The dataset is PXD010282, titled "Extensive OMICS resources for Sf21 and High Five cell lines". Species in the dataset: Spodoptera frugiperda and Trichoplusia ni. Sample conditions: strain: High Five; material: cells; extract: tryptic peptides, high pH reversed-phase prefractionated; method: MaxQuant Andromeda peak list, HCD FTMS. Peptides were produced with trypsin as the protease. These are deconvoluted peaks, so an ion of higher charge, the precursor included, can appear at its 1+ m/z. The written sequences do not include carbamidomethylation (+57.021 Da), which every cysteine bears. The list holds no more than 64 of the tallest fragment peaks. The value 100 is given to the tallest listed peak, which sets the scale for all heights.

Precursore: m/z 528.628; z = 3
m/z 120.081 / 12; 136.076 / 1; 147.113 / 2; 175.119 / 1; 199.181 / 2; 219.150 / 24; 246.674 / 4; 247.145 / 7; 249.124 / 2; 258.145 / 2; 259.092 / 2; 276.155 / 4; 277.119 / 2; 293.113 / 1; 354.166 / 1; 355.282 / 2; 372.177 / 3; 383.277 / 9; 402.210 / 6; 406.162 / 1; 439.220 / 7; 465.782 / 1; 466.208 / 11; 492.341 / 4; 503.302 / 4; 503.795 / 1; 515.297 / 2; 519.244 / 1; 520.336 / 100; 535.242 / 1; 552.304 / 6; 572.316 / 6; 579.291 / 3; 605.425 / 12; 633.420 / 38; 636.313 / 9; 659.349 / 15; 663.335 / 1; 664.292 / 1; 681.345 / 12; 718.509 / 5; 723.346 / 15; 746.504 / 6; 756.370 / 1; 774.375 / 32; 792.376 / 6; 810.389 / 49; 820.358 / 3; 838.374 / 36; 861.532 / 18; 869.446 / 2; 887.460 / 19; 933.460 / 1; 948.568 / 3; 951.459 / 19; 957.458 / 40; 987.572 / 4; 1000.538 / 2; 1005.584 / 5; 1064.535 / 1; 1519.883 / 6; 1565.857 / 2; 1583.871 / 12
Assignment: RLLHIIDSGIGM[Oxidation]SR
Probability correct: 0.99
PTMs: oxidation on M12; Formula: C67H118N22O20S; Monoisotopic mass: 1582.8613 Da; Explained intensity: 66%; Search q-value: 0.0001; Stretches of unproven order: R1-L3, G11-S13
Ions assigned: 175.119 y1 | 258.145 SGI internal | 355.282 a3 | 383.277 b3 | 402.210 y4-CH4SO | 465.782 b8-H2O++ | 466.208 y4 | 492.341 a4 | 503.302 b9++ | 515.297 y5-CH4SO | 520.336 b4 | 572.316 y6-CH4SO | 579.291 y5 | 605.425 a5 | 633.420 b5 | 636.313 y6 | 659.349 y7-CH4SO | 718.509 a6 | 723.346 y7 | 746.504 b6 | 774.375 y8-CH4SO | 820.358 y8-H2O | 838.374 y8 | 861.532 b7 | 887.460 y9-CH4SO | 948.568 b8 | 951.459 y9 | 987.572 b9-H2O | 1000.538 y10-CH4SO | 1005.584 b9 | 1064.535 y10 | 1583.871 prec